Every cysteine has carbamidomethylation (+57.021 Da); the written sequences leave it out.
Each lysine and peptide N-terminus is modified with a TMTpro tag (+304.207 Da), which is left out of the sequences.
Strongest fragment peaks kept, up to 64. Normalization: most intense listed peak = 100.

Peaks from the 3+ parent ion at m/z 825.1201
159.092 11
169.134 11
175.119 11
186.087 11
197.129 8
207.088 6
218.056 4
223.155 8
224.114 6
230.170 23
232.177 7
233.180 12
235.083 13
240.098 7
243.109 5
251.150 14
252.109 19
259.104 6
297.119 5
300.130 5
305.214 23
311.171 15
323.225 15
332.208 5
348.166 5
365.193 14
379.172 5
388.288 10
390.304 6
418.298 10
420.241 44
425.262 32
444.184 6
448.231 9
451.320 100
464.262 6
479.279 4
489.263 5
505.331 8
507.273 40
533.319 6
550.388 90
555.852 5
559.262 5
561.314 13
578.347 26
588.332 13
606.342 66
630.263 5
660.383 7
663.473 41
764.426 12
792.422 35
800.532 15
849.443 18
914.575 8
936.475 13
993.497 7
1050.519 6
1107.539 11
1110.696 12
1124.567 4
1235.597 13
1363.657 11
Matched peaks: 451.320 [y1]; 550.388 [y2]; 663.473 [y3]; 800.532 [y4]; 914.575 [y5]; 1110.696 [y7]; 555.852 [y7 2+]; 420.241 [b1]; 507.273 [b2]; 606.342 [b3]; 792.422 [b4]; 849.443 [b5]; 936.475 [b6]; 993.497 [b7]; 1050.519 [b8]; 1107.539 [b9]; 1235.597 [b10]; 1363.657 [b11]; 489.263 [b2-H2O]; 588.332 [b3-H2O]; 479.279 [a2]; 578.347 [a3]; 764.426 [a4]; 169.134 [int(PV-CO)]; 186.087 [int(GQ)]; 197.129 [int(PV)]; 223.155 [int(HL-CO)]; 224.114 [int(NH-CO)]; 243.109 [int(GGQ)]; 251.150 [int(HL)]; 252.109 [int(NH)]; 259.104 [int(GSGG)]; 300.130 [int(GGGQ)]; 311.171 [int(PVN)]; 365.193 [int(NHL)]; 448.231 [int(PVNH)]; 464.262 [int(VNHL)]; 561.314 [int(PVNHL)]; 660.383 [int(PVNHLV)]; 159.092 [imm W]; 305.214 [tag ion]
Candidates:
1) DSVWGSGGGQQPVNHLVK 99%
Modifications: only the fixed ones
Molecular formula: C97[13C]14H175N27[15N]4O32
Mass error: +0.6 ppm
Bonds covered: 16 of 17
Source protein: Programmed cell death protein 4 (Pdcd4, Q9JID1)
Position in protein: 312-329
Order taken from the database: P12-V13

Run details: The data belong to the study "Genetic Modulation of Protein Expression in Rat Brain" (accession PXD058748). The analysed material came from Rattus norvegicus. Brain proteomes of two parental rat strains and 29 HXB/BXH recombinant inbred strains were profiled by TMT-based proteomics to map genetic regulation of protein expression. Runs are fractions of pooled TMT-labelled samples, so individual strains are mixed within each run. The sample: material: whole brain. The protein sample was treated with trypsin for digestion. Spectra were acquired by HCD fragmentation; the instrument was Orbitrap Fusion.